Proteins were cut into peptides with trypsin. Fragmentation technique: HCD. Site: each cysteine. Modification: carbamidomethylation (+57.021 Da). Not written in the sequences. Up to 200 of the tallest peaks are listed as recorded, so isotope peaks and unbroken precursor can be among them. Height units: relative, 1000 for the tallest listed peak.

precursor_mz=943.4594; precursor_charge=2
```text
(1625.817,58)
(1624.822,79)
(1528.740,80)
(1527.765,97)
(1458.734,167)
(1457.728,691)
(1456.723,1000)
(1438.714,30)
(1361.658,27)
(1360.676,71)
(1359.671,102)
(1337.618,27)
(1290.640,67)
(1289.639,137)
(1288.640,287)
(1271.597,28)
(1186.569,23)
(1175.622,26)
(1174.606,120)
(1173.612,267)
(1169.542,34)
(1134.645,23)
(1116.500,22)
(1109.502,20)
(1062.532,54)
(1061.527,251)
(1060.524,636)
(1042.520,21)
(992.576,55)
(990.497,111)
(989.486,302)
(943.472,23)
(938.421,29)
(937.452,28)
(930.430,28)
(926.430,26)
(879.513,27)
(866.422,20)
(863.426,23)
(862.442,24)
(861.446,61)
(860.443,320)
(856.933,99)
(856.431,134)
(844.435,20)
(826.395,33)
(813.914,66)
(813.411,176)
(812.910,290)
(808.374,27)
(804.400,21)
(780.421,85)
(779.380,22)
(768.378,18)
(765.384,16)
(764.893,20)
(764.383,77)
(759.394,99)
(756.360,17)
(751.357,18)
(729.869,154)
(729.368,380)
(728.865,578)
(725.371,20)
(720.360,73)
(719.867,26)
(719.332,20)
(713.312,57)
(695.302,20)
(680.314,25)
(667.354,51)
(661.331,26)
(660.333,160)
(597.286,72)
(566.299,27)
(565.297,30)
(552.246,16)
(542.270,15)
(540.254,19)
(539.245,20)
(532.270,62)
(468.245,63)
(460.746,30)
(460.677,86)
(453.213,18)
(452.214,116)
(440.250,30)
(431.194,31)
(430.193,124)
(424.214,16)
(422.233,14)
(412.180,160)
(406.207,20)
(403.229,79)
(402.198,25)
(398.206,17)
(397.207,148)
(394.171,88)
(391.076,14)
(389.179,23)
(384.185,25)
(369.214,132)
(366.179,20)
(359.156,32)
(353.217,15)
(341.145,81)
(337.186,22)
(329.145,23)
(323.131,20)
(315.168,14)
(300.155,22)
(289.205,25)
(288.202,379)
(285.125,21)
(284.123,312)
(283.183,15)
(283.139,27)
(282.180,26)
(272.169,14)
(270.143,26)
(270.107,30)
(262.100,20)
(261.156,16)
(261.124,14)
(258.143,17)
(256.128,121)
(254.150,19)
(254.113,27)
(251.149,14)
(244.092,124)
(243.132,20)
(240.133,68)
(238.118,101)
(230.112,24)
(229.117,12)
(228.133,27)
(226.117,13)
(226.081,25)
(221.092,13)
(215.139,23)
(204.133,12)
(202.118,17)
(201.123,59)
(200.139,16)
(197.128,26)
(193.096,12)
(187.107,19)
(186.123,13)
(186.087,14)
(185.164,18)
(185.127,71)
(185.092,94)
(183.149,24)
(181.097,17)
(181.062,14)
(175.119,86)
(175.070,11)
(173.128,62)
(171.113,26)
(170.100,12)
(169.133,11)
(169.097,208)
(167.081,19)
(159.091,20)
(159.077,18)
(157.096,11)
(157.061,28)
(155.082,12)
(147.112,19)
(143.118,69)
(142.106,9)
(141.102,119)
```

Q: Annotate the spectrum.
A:
| m/z | ion |
|---|---|
| 175.12 | y1 +R |
| 288.20 | y2 +L |
| 403.23 | y3 +D |
| 532.27 | y4 +E |
| 660.33 | y5 +Q |
| 759.39 | y6 +V |
| 860.44 | y7 +T |
| 989.49 | y8 +Q[+0.9840] |
| 1060.52 | y9 +A |
| 1173.61 | y10 +I |
| 1288.64 | y11 +D |
| 1359.67 | y12 +A |
| 1456.72 | y13 +P |
| 728.87 | y13++ |
| 1527.77 | y14 +A |
| 764.38 | y14++ |
| 1624.82 | y15 +P |
| 812.91 | y15++ |
| 856.43 | y16++ +S |
| 175.07 | b2 +SS |
| 262.10 | b3 +S |
| 359.16 | b4 +P |
| 430.19 | b5 +A |
| 713.31 | b8 +PAD |
| 826.40 | b9 +I |
| 1042.52 | y9-H2O |
| 1271.60 | y11-NH3 |
| 1438.71 | y13-H2O |
| 719.87 | y13-H2O++ |
| 720.36 | y13-NH3++ |
| 804.40 | y15-NH3++ |
| 157.06 | b2-H2O |
| 244.09 | b3-H2O |
| 341.15 | b4-H2O |
| 412.18 | b5-H2O |
| 695.30 | b8-H2O |
| 808.37 | b9-H2O |
| 1109.50 | b12-H2O |
| 1337.62 | b14-NH3 |
| 402.20 | a5 |
| 141.10 | internal-PA-CO |
| 157.10 | internal-SP-CO |
| 167.08 | internal-SP-H2O |
| 169.10 | internal-PA |
| 173.13 | internal-TV-CO |
| 185.09 | internal-SP |
| 185.13 | internal-IA |
| 200.14 | internal-VQ-CO |
| 201.12 | internal-TV |
| 228.13 | internal-VQ |
| 229.12 | internal-DI |
| 238.12 | internal-SPA-H2O |
| 240.13 | internal-APA |
| 256.13 | internal-SPA |
| 284.12 | internal-PAD |
| 300.16 | internal-ADI |
| 337.19 | internal-PAPA |
| 397.21 | internal-PADI |
| 452.21 | internal-PAPAD |
| 468.25 | internal-PADIA |
| 565.30 | internal-PAPADI |
| 597.29 | internal-PADIAQ[+0.9840] |
| 142.11 | internal-PA-CO iso1 |
| 170.10 | internal-PA iso1 |
| 285.13 | internal-PAD iso1 |
| 289.21 | y2 iso1 |
| 398.21 | internal-PADI iso1 |
| 431.19 | b5 iso1 |
| 453.21 | internal-PAPAD iso1 |
| 661.33 | y5 iso1 |
| 729.37 | y13++ iso1 |
| 729.87 | y13++ iso2 |
| 813.41 | y15++ iso1 |
| 813.91 | y15++ iso2 |
| 856.93 | y16++ iso1 |
| 861.45 | y7 iso1 |
| 862.44 | y7 iso2 |
| 990.50 | y8 iso1 |
| 1061.53 | y9 iso1 |
| 1062.53 | y9 iso2 |
| 1174.61 | y10 iso1 |
| 1289.64 | y11 iso1 |
| 1290.64 | y11 iso2 |
| 1360.68 | y12 iso1 |
| 1457.73 | y13 iso1 |
| 1458.73 | y13 iso2 |
| 1625.82 | y15 iso1 |

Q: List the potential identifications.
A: SSSPAPADIAQ[+0.9840]TVQEDLR, almost certain

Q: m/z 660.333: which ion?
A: The signal at m/z 660.333 is annotated y5: the last 5 residues (QEDLR), charge 1+.

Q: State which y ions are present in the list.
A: y1, y2, y3, y4, y5, y6, y7, y8, y9, y10, y11, y12, y13, y14, y15 and y16.

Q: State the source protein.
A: Ras GTPase-activating protein-binding protein 1 (G3BP1, Q13283), residues 230 to 247.